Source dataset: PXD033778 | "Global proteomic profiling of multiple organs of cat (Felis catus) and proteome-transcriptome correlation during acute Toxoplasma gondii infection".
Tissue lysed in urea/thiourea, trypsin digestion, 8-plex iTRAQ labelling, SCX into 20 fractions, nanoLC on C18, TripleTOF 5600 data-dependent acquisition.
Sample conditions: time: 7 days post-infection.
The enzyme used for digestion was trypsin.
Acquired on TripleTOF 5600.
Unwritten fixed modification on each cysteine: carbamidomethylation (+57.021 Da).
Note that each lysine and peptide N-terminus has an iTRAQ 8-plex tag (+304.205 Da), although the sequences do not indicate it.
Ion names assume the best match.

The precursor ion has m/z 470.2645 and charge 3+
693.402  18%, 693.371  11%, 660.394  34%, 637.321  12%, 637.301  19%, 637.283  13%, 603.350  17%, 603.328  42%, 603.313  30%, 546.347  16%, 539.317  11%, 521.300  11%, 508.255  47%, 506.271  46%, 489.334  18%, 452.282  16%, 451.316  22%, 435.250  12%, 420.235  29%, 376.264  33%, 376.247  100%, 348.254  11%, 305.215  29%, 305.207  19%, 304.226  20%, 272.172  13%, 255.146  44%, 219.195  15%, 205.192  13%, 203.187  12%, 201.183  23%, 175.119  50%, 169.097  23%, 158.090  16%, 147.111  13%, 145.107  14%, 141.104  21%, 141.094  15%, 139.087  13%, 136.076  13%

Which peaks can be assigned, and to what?
175.119	y1
506.271	y4
255.146	y2-NH3
603.328	y5
305.215	whole tag
452.282	b1
158.090	y1-NH3
272.172	y2
136.076	imm Y
539.317	b2
521.300	b2-H2O

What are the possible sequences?
FSPGIPAYPR - near certain, 99%

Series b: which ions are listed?
b1 and b2.

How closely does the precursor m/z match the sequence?
The m/z should be 470.2679 in theory, so the error is -7.1 ppm.

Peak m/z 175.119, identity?
The peak at m/z 175.119 belongs to y1, i.e. the last residue (R), charge 1+.

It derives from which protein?
Coenzyme Q-binding protein COQ10 START domain-containing protein (COQ10A, A0ABI7ZW55), residues 176 to 185.